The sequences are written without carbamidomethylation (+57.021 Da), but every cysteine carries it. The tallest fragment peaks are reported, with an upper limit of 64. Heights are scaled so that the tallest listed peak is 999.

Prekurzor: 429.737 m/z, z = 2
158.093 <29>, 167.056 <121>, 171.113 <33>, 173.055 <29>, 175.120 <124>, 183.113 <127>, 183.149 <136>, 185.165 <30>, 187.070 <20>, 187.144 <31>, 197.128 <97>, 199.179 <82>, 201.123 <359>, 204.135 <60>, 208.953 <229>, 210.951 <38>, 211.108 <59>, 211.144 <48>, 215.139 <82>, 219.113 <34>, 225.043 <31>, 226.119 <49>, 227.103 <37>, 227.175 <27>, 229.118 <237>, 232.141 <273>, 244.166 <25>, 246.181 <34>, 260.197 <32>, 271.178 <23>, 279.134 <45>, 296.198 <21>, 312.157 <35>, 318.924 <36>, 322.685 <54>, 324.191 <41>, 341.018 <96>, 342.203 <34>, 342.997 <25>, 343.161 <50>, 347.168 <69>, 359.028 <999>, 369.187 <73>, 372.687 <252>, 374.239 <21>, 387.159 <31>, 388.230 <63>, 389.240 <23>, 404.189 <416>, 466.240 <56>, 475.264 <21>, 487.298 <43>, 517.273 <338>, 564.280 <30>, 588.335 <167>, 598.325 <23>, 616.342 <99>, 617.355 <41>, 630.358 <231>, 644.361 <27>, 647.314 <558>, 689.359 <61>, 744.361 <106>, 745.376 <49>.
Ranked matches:
1) EIEVNVR, 90%
Molecular formula: C36H63N11O13 | Explained intensity: 7% | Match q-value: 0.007 | Protein: Transcriptional regulator (NtrC family) (ntrC1, O67198) | Protein's organism: Aquifex aeolicus | Precursor neutral mass: 857.459 Da | Stretches of unproven order: E1-I2, N5-V6
Annotated peaks: y1-NH3 158.093, y1 175.120, a2 215.139, y3 388.230, y4 487.298, y5-H2O 598.325, y5 616.342

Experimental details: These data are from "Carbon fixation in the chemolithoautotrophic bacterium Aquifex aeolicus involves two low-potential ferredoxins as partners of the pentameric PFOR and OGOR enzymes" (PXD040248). Biological source: Aquifex aeolicus. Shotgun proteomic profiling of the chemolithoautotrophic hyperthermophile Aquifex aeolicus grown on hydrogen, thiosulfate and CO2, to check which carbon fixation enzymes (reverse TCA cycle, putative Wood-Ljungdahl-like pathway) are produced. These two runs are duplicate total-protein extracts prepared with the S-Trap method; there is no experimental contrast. The sample: strain: VF5; material: cells; medium: SME mineral medium with thiosulfate under H2/CO2; time: late exponential phase; extract: total protein extract (5% SDS), S-Trap digestion. Enzyme used for proteolysis: trypsin. Instrument and fragmentation method: Q Exactive, HCD.